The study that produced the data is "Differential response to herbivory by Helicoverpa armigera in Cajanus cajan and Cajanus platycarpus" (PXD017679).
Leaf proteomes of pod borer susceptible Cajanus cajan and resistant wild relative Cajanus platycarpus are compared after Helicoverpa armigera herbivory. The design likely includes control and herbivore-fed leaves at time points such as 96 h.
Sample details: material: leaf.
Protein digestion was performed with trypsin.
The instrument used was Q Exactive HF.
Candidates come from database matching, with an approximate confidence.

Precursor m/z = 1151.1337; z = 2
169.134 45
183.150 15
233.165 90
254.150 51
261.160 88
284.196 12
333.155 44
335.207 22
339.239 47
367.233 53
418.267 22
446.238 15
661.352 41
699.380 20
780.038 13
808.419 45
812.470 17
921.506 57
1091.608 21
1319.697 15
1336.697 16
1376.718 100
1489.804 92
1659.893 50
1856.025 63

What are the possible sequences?
IFGQPVGIIGNNGILFNESALK
Estimated probability: 0.99

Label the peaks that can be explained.
y4 at 418.267 | y6 at 661.352 | y7 at 808.419 | y8 at 921.506 | y10 at 1091.608 | y12 at 1319.697 | y13 at 1376.718 | y14 at 1489.804 | y16 at 1659.893 | y18 at 1856.025 | b2 at 261.160 | b4 at 446.238 | b7 at 699.380 | b8 at 812.470 | a2 at 233.165 | internal PVG at 254.150 | internal GII at 284.196 | internal FGQ at 333.155 | internal PVGI at 367.233

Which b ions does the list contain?
b2, b4, b7 and b8.

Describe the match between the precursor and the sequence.
The error is 0.0 ppm, given a calculated m/z of 1151.1337.

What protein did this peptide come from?
methylcrotonoyl-CoA carboxylase (KK1_043445, A0A151QZ09), residues 355 to 376.